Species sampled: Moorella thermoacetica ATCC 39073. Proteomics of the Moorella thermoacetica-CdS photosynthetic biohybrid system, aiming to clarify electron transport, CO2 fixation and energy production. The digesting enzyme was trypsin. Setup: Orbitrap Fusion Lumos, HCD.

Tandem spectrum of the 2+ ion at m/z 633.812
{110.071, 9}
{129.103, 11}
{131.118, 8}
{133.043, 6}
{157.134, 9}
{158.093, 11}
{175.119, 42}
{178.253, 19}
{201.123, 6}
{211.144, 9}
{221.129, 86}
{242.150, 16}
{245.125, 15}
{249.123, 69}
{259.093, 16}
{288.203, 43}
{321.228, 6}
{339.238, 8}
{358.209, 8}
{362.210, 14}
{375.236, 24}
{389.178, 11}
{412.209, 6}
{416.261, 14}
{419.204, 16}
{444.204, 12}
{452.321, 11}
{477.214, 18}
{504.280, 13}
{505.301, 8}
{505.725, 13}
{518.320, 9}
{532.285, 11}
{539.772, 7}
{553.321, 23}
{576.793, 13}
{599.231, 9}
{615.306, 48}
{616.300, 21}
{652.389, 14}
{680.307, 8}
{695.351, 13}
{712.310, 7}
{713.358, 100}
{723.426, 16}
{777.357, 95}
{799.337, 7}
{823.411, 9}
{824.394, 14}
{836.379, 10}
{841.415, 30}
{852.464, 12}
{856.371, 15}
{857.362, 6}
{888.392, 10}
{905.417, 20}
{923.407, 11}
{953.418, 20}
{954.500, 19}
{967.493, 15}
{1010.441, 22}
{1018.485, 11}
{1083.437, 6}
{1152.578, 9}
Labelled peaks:
  175.12 y1
  680.31 y5
  777.36 y6
  389.18 y6 2+
  905.42 y7
  1018.49 y8
  249.12 b2
  362.21 b3
  158.09 y1-NH3
  713.36 y6-CH4SO
  841.42 y7-CH4SO
  888.39 y7-NH3
  444.20 y7-H2O 2+
  954.50 y8-CH4SO
  221.13 a2
Suggested sequence: TFIQPTQEM[+15.9949]R, probability 99%
Mods: oxidation on M9
Monoisotopic mass: 1265.6074 Da
Matched intensity: 45%
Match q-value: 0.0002
Order not fixed by the main ion series: T1-F2, T6-M9